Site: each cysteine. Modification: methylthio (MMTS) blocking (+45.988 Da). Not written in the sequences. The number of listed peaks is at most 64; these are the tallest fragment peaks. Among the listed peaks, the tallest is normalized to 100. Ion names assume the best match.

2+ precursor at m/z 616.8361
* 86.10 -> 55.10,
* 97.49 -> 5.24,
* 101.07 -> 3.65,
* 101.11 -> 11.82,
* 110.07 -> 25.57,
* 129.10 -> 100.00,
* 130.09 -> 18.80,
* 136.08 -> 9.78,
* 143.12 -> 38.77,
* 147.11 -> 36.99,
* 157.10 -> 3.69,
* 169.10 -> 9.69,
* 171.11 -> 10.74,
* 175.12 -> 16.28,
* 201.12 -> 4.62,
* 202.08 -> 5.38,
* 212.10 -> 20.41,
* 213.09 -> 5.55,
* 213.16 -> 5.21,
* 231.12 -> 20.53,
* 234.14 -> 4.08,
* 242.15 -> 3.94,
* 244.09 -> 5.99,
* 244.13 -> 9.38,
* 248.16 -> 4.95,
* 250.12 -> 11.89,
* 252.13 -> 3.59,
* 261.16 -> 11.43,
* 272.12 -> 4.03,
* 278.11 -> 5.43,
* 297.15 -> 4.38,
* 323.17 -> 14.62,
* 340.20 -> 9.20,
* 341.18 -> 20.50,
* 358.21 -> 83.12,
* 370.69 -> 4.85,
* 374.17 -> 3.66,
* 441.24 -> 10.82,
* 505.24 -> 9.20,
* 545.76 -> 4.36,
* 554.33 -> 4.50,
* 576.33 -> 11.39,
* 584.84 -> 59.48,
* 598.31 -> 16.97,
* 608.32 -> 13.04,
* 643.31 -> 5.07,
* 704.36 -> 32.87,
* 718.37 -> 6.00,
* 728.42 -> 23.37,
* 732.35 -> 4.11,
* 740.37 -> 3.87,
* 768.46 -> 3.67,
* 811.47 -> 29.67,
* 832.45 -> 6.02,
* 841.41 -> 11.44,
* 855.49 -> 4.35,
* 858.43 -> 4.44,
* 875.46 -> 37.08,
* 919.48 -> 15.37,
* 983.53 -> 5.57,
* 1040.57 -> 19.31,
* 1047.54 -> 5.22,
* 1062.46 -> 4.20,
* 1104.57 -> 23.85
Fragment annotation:
ion	m/z
y1	147.11
y2	261.16
y3	358.21
y4	505.24
y7	832.45
y8	919.48
y9	1047.54
y10	1104.57
b7	728.42
b8	875.46
y1-H2O	129.10
y1-NH3	130.09
y2-NH3	244.13
y3-H2O	340.20
y3-NH3	341.18
y4-CH4SO	441.24
y5-CH4SO	554.33
y7-CH4SO	768.46
y8-CH4SO	855.49
y10-CH4SO	1040.57
b2-NH3	169.10
b3-NH3	297.15
b8-CH4SO	811.47
b8-NH3	858.43
a1	101.11
prec-CH4SO^2+	584.84
prec-NH3^2+	608.32
internal-PN	212.10
internal-GQST	374.17
immonium L/I	86.10
immonium Q	101.07
Peptide call: KGQSTLLM[Oxidation]PNK (confident, 99%)
Molecular formula: C52H93N15O17S | Calculated monoisotopic mass: 1231.6595 Da | Intensity explained: 68% | Backbone bonds with an ion: 8 of 10 | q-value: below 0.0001 | Protein match: Eukaryotic peptide chain release factor GTP-binding subunit (SUP35, P05453) | Location: 516-526 | Observed mass: 1231.658 Da | Order not shown by the fragments: T5-L7

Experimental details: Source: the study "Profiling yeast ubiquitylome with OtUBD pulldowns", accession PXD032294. Organism: Saccharomyces cerevisiae. Experimental condition: material: whole cell lysate, affinity pulldown eluate; medium: YPD; time: mid-exponential phase. The sample was digested using trypsin. Which instrument? Q Exactive.